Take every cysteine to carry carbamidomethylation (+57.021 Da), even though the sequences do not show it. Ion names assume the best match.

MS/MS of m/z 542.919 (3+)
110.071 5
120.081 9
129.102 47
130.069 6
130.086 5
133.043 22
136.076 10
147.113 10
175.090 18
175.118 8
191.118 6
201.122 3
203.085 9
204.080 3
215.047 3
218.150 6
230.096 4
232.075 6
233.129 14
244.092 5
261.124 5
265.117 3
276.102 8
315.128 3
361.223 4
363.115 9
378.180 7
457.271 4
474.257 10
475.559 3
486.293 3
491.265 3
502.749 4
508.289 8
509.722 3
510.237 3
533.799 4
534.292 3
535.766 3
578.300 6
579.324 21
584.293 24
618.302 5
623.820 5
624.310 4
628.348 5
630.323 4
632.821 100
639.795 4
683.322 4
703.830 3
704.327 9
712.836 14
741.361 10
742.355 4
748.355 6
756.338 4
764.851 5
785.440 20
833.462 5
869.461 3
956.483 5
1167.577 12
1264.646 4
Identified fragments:
147.113  y1 +K
218.150  y2 +A
378.180  y3 +C
491.265  y4 +L
578.300  y5 +S
741.361  y6 +Y
869.461  y7 +K
956.483  y8 +S
535.766  y9++ +N
1167.577  y10 +P
584.293  y10++
1264.646  y11 +P
632.821  y11++
712.836  y12++ +C
475.559  y12+++
748.355  y13++ +A
203.085  b2 +MA
363.115  b3 +C
129.102  y1-H2O
130.086  y1-NH3
201.122  y2-NH3
623.820  y11-H2O++
624.310  y11-NH3++
703.830  y12-H2O++
704.327  y12-NH3++
175.090  a2
204.080  int. AC-CO
232.075  int. AC
133.043  immonium C(cam)
136.076  immonium Y
Rank 1: MACPPNSKYSLCAK
Reliability: 99%
PTMs: only the fixed ones
Monoisotopic mass: 1625.7364 Da
Observed mass: 1625.735 Da
Order not fixed by the main ion series: none

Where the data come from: Recorded for this sample: run type: standard. MS/MS fragmentation: HCD. No biological sample was used; the peptides were synthesised.